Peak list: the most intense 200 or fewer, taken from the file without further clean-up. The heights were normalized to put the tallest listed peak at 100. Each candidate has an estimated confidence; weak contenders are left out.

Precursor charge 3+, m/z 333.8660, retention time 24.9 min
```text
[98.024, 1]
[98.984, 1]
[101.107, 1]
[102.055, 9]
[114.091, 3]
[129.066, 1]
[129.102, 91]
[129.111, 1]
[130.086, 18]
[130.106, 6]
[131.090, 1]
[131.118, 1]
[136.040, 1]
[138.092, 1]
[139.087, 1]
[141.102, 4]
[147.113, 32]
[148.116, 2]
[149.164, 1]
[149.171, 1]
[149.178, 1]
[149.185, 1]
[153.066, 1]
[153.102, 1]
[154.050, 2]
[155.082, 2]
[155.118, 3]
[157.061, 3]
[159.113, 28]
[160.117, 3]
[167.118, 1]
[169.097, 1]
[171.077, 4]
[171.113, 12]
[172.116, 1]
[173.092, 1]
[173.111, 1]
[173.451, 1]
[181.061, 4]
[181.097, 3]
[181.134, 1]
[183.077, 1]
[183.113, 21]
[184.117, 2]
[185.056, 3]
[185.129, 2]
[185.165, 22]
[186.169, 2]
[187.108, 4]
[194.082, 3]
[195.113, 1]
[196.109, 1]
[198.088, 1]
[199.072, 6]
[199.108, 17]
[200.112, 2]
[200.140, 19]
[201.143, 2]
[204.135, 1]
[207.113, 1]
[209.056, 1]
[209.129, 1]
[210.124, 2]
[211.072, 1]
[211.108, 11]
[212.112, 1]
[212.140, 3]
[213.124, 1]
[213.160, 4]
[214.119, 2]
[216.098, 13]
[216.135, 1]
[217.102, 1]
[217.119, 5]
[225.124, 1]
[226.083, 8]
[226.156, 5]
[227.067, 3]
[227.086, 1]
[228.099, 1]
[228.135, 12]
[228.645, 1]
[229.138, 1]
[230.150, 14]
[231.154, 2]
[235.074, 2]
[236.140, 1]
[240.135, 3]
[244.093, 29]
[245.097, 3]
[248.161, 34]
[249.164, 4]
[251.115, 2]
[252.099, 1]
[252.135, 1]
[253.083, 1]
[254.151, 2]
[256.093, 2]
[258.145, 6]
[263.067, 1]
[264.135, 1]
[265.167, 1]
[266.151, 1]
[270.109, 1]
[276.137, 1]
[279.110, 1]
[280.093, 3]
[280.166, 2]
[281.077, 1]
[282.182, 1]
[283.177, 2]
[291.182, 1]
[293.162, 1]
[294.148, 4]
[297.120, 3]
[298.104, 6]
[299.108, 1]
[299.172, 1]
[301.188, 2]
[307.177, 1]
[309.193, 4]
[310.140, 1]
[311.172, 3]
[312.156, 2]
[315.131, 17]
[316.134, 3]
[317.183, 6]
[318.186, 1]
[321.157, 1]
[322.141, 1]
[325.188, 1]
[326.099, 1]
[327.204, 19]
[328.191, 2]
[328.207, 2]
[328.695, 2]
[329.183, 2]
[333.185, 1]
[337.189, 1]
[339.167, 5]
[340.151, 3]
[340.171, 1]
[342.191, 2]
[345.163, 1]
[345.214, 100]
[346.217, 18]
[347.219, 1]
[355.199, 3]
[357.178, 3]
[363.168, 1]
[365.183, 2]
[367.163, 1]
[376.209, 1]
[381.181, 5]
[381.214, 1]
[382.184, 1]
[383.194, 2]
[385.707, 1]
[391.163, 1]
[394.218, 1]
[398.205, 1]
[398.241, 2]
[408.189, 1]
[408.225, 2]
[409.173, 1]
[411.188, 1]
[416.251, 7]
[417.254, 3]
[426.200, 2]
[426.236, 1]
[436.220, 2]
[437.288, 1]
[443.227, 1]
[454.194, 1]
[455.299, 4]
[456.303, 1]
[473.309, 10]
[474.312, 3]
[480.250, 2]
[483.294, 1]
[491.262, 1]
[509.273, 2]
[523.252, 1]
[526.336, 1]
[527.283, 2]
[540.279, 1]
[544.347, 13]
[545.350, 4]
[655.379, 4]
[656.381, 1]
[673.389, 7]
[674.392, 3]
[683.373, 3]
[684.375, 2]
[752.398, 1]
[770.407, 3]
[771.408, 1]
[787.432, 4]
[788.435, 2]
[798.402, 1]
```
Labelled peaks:
m/z 147.113: y1
m/z 248.161: y2
m/z 345.214: y3
m/z 173.111: y3 2+
m/z 473.309: y4
m/z 544.347: y5
m/z 673.389: y6
m/z 787.432: y7
m/z 394.218: y7 2+
m/z 213.160: b2
m/z 327.204: b3
m/z 527.283: b5
m/z 655.379: b6
m/z 328.191: b6 2+
m/z 129.102: y1-H2O
m/z 130.086: y1-NH3
m/z 230.150: y2-H2O
m/z 455.299: y4-H2O
m/z 228.645: y4-NH3 2+
m/z 526.336: y5-H2O
m/z 770.407: y7-NH3
m/z 385.707: y7-NH3 2+
m/z 309.193: b3-H2O
m/z 509.273: b5-H2O
m/z 185.165: a2
m/z 297.120: internal NEA-H2O
m/z 311.172: internal EAK-H2O
m/z 315.131: internal NEA
m/z 329.183: internal EAK
m/z 339.167: internal LNE-H2O
m/z 357.178: internal LNE
m/z 398.241: internal AKPT
m/z 426.236: internal EAKP
m/z 443.227: internal NEAK
m/z 101.107: immonium K
m/z 102.055: immonium E
m/z 130.106: y1-H2O 13C
m/z 131.090: y1-NH3 13C
m/z 148.116: y1 13C
m/z 186.169: a2 13C
m/z 231.154: y2-H2O 13C
m/z 249.164: y2 13C
m/z 316.134: internal NEA 13C
m/z 328.207: b3 13C
m/z 328.695: b6 2+ 13C
m/z 340.171: internal LNE-H2O 13C
m/z 346.217: y3 13C
m/z 347.219: y3 13C2
m/z 456.303: y4-H2O 13C
m/z 474.312: y4 13C
m/z 545.350: y5 13C
m/z 656.381: b6 13C
m/z 674.392: y6 13C
m/z 771.408: y7-NH3 13C
m/z 788.435: y7 13C
Peptide matches:
1. VLNEAKPTK (almost certain, 99%)
Mods: none | Explained intensity: 55% | Source protein: SPFH/Band 7/PHB domain protein (HMPREF0397_1662, D5REM7) | Position in protein: 244-252 | Protein's organism: Fusobacterium nucleatum | Measured neutral mass: 998.576 Da | Order taken from the database: V1-L2

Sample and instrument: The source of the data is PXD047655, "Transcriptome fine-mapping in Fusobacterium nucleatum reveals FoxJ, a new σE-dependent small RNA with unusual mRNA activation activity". Material from Fusobacterium nucleatum subsp. nucleatum ATCC 23726 was analysed. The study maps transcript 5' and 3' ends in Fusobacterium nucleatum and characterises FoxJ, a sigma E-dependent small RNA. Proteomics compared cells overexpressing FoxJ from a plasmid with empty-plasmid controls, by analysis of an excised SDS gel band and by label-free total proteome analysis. Sample conditions: strain: ATCC 23726; material: cells; genome: NZ_CP028109.1. The peptides come from proteins digested with trypsin. For these measurements the instrument was Orbitrap Fusion and fragmentation was done by HCD.